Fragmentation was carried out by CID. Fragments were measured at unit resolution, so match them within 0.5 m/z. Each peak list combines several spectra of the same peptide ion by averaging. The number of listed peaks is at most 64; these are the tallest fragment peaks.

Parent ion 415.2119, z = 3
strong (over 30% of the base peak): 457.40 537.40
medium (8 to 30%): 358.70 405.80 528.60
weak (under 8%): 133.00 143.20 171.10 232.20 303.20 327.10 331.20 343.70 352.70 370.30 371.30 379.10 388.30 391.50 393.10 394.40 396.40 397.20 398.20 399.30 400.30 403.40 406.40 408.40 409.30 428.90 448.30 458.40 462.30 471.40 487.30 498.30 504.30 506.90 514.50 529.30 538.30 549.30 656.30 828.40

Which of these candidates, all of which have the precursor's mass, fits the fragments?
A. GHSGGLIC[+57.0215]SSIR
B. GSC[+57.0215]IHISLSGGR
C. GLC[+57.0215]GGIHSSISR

C, GLC[+57.0215]GGIHSSISR. Matching b and y ions: 3 for A, 2 for B and 11 for C.

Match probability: 99%
Fragment annotation: y10++ (537.40) | y9++ (457.40) | y10+++ (358.70) | y10-H2O++ or y10-NH3++ (528.60) | b3+ (331.20) | a3+ (303.20) | a2+ (143.20) | b2+ (171.10) | y7++ (400.30) | y11+++ (396.40) | y4+ (462.30) | y8++ (428.90)